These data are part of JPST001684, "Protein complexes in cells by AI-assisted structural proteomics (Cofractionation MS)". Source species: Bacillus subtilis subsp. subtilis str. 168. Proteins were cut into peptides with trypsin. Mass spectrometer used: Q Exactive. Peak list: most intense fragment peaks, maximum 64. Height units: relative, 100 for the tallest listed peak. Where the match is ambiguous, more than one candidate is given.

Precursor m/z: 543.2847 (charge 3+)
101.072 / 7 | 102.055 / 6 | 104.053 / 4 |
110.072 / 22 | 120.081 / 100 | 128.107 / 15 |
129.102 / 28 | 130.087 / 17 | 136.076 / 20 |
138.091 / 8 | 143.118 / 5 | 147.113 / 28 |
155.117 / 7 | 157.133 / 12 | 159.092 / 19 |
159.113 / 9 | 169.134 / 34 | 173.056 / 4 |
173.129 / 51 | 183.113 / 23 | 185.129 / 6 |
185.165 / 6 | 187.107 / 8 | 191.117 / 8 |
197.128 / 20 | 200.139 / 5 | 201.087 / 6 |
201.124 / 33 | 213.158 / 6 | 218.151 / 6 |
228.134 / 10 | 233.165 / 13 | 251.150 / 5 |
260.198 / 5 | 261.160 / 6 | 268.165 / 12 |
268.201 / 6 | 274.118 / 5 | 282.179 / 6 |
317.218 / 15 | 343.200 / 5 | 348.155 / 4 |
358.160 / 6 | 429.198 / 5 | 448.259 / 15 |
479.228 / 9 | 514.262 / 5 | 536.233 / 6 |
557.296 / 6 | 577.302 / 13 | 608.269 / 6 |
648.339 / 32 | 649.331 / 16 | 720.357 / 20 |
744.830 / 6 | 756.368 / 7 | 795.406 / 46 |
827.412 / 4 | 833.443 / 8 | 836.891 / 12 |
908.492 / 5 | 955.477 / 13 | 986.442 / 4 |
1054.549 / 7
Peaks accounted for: y1 +K 147.113; y2 +L 260.198; y3 +G 317.218; y3++ 159.113; y4 +M 448.259; y5 +E 577.302; y6 +A 648.339; y7 +F 795.406; y8 +L 908.492; b4 536.233; b6 +IA 720.357; b7 +L 833.443; y1-H2O 129.102; y1-NH3 130.087; internal-IA-CO 157.133; internal-IA 185.129; internal-AE 201.087; internal-LF-CO 233.165; internal-LF 261.160; internal-FAE 348.155; internal-EDI 358.160; internal-EDIA 429.198; imm E 102.055; imm M 104.053; imm F 120.081; imm Y 136.076
Putative IDs: {"YKEDIALFAEMGLK": 0.99}
Modified residues: none | Chemical formula: C75H118N16O22S | Share of listed intensity explained: 50% | Backbone bonds with an ion: 9 of 13 | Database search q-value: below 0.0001 | Protein: Aryl-phospho-beta-D-glucosidase BglA (bglA, P42973) | Order not shown by the fragments: Y1-D4, I5-A6